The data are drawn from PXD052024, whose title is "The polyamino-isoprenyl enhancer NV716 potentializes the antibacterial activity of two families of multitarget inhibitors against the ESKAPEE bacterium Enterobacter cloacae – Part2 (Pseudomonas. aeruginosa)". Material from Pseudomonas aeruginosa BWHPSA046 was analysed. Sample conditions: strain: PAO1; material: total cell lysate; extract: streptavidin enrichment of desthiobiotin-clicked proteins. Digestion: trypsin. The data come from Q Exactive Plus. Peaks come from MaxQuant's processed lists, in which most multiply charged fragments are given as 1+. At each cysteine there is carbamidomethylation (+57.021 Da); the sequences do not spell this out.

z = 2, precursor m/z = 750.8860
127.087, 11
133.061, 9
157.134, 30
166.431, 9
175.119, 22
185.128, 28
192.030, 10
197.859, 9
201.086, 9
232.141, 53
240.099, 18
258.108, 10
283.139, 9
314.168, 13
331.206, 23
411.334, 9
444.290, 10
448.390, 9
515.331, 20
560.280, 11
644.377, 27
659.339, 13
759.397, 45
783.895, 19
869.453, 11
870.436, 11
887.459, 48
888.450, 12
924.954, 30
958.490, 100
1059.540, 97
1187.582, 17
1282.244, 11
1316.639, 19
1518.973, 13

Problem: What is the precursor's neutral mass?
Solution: Taking the proton mass 1.00728 off the m/z and then multiplying by 2 gives 1499.757 Da.

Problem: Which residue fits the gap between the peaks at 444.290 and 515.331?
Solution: A residue mass of 71.037, that of alanine (A), matches the observed gap of 71.041.

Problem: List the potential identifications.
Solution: LAEQTAQDEALVGR
Confidence in the match: almost certain
Other contenders: none in contention

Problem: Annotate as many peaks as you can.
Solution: 958.490 y9, 1059.540 y10, 232.141 y2, 887.459 y8, 759.397 y7, 157.134 a2, 185.128 b2, 644.377 y6, 331.206 y3, 175.119 y1, 515.331 y5, 1316.639 y12, 240.099 internal EQ-18, 1187.582 y11, 314.168 b3, 870.436 y8-17, 869.453 y8-18, 258.108 internal EQ, 444.290 y4, 201.086 internal AE

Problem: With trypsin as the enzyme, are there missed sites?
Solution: Count: 0.